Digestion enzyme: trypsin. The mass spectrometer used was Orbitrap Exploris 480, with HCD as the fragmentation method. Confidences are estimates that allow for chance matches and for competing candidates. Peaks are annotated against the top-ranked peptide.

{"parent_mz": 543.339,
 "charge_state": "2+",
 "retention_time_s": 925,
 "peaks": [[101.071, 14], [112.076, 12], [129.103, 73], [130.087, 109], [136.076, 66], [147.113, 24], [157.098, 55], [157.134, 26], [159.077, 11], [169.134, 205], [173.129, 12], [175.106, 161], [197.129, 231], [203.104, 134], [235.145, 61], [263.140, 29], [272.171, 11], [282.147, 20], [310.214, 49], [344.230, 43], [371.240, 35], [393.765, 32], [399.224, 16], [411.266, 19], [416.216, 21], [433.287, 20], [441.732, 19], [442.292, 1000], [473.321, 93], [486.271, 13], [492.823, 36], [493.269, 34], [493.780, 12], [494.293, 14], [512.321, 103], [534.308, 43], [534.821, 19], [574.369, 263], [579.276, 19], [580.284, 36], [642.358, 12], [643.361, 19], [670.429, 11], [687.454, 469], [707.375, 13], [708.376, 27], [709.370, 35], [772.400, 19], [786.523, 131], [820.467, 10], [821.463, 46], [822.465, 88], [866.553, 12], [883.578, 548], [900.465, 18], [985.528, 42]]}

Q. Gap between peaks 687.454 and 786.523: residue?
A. For a gap of 99.069, the match is valine (V), with residue mass 99.068.

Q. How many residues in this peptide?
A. Residue count: 10.

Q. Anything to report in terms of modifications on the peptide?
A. None.

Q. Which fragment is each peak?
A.
y4 473.321
y5 574.369
y6 687.454
y6^2 344.230
y7 786.523
y7^2 393.765
y8 883.578
y8^2 442.292
b2 203.104
b4 399.224
y6-NH3 670.429
y8-NH3 866.553
y8-H2O^2 433.287
b3-H2O 282.147
a2 175.106
prec-NH3^2 534.821
TG internal 159.077
PV-CO internal 169.134
PV internal 197.129
PVI internal 310.214

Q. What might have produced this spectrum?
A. TTPVITGLKR [99%]